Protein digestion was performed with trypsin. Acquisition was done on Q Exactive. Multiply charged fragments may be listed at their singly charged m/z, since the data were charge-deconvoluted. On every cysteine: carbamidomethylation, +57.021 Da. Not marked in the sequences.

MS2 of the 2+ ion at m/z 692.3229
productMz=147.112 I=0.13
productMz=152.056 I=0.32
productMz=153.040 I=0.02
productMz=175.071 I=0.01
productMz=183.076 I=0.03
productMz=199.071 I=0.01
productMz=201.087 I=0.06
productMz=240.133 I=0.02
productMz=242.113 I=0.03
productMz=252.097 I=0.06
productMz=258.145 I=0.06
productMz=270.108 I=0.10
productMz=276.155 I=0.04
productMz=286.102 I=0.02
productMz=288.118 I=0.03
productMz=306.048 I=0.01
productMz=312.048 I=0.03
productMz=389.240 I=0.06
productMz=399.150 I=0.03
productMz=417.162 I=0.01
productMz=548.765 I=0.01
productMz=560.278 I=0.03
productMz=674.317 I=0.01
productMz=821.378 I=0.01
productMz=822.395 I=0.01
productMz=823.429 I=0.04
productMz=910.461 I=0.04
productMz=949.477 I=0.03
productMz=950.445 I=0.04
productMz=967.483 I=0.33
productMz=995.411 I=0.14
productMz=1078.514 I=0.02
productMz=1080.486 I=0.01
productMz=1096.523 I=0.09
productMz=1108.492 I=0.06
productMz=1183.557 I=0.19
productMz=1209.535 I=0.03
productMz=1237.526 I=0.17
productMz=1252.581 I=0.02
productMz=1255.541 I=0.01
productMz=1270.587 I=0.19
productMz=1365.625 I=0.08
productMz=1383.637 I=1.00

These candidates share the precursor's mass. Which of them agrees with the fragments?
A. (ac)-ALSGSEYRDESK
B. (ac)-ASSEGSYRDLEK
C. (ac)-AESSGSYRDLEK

B, peptide (ac)-ASSEGSYRDLEK. b and y ions matched to peaks: 3 for A, 16 for B and 11 for C.

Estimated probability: 99%
Peak annotations: parent (1383.637); y8 (967.483); y10 (1183.557); y11 (1270.587); b11 (1237.526); b9 (995.411); y1 (147.112); b3-18 (270.108); y9 (1096.523); b10 (1108.492); b2 (201.087); y3 (389.240); y2-18 (258.145); y7 (910.461); y2 (276.155); y6 (823.429); a11 (1209.535); y8-18 (949.477); b2-18 (183.076); b4-18 (399.150); b3 (288.118); y9-18 (1078.514); y11-18 (1252.581); a10 (1080.486); internal-SS (175.071); y9^2 (548.765); b4 (417.162)